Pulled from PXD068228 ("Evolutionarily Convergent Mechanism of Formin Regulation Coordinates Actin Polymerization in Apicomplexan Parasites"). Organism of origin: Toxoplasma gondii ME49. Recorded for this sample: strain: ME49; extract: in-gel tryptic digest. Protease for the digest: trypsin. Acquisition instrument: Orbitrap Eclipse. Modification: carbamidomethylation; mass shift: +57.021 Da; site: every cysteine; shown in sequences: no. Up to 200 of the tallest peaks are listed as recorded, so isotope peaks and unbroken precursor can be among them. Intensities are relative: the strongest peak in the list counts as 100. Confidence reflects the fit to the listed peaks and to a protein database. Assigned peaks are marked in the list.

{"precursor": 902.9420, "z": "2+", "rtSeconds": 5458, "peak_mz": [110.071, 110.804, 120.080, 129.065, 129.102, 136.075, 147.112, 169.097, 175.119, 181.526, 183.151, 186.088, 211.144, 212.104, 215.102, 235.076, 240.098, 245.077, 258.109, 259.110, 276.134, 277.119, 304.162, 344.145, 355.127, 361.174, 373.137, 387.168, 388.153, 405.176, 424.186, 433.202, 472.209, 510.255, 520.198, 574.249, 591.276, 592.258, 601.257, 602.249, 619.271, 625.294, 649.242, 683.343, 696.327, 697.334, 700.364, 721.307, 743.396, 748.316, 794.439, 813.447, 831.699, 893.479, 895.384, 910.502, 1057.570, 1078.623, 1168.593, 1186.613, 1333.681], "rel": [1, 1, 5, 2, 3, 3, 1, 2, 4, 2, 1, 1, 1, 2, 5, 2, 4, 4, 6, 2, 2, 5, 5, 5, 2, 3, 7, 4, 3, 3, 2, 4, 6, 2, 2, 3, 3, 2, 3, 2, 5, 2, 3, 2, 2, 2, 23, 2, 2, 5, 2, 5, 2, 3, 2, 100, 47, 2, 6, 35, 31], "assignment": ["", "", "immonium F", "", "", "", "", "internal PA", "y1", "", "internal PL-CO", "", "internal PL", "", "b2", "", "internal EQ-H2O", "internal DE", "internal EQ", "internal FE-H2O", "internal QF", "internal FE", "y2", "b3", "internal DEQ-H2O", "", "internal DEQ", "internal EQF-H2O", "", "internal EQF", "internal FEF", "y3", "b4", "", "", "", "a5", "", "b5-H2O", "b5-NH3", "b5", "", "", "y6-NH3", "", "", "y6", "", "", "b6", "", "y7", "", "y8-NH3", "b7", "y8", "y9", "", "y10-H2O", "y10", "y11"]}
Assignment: VDEQFEFPLPAVEER
Conf.: 99%
Mods: none | Mass error: +0.8 ppm | Matched intensity: 87% | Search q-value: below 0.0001 | Source protein: ATPase, AAA family protein (TGME49_234420, A0A125YNK2) | Protein's organism: Toxoplasma gondii | Measured neutral mass: 1803.869 Da | Residues whose order the peaks leave open: V1-D2, P10-V12